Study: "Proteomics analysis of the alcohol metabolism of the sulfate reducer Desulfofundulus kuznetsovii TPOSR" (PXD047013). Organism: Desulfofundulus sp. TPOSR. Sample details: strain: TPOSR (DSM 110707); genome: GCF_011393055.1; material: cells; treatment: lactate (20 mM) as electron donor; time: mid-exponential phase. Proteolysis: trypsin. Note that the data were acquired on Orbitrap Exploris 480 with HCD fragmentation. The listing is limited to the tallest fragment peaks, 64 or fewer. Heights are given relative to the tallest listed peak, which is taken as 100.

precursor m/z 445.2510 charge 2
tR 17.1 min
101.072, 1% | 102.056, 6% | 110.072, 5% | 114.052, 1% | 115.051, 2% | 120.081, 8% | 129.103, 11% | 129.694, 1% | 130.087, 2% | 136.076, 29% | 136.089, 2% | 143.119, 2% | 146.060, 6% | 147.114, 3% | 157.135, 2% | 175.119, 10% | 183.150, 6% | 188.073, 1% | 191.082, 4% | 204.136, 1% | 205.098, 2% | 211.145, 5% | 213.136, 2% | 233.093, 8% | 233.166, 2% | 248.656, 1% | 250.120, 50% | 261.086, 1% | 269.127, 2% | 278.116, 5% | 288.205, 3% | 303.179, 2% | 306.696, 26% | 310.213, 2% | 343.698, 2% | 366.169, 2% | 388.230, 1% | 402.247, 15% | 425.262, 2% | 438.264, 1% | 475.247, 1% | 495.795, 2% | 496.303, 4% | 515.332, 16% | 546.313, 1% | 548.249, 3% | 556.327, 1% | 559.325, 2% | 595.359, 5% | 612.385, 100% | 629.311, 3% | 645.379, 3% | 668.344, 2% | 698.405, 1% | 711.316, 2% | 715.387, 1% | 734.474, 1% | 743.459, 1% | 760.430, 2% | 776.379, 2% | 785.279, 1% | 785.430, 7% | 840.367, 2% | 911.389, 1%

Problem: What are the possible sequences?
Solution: NYPLVQR - 0.99

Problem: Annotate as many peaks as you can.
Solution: 612.385 (y5); 250.120 (a2); 136.076 (Y immonium); 306.696 (y5^2); 515.332 (y4); 402.247 (y3); 175.119 (y1); 183.150 (int PL-CO); 278.116 (b2); 595.359 (y5-NH3); 211.145 (int PL); 303.179 (y2); 310.213 (int PLV); 388.230 (y6^2); 261.086 (b2-NH3); 101.072 (Q immonium); 715.387 (b6)

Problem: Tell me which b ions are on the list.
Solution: b2 and b6.

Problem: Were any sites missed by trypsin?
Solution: It has none.

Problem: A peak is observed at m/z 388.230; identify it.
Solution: Assignment for m/z 388.230: y6^2, i.e. the last 6 residues (YPLVQR), charge 2+.

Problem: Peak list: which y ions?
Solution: y1, y2, y3, y4, y5 and y6.